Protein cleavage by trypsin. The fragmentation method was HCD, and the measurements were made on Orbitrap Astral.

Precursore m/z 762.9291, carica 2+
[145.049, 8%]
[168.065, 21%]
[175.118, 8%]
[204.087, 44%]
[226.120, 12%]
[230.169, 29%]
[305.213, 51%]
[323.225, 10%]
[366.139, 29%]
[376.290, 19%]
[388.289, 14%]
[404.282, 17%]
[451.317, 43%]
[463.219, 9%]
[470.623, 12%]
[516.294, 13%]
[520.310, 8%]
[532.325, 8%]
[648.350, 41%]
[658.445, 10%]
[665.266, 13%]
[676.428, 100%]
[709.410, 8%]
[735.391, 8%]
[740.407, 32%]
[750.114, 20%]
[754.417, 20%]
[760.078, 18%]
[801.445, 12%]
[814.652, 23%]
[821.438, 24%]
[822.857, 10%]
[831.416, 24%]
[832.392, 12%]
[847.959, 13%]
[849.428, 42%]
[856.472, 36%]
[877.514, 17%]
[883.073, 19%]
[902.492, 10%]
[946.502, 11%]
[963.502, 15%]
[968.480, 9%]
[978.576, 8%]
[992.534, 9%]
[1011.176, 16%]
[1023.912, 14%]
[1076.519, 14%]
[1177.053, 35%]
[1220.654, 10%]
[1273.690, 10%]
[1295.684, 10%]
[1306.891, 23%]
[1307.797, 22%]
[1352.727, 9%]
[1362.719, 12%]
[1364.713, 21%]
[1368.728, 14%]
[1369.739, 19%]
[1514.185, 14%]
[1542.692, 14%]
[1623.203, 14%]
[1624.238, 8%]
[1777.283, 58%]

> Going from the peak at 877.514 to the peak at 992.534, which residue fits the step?
Spacing 115.020 -> aspartate (D), residue mass 115.027.

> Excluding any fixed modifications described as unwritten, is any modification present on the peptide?
Yes, the following: a TMTpro tag on the N-terminus and a TMTpro tag on K8.

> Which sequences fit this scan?
- [TMTpro]-VEDSNPQK[TMTpro] [firm, 99%]

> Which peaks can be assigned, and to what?
whole tag (305.213), a1 (376.290), b1 (404.282), y1 (451.317), b3 (648.350), y3 (676.428), b4 (735.391), prec-NH3^2 (754.417), a5 (821.438), b5-H2O (831.416), b5-NH3 (832.392), b5 (849.428), y5 (877.514), y6 (992.534)

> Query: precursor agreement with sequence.
The m/z should be 762.9293 in theory, so the error is -0.3 ppm.

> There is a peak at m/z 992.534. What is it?
The annotation at m/z 992.534 is y6, which stands for the last 6 residues (DSNPQK), charge 1+.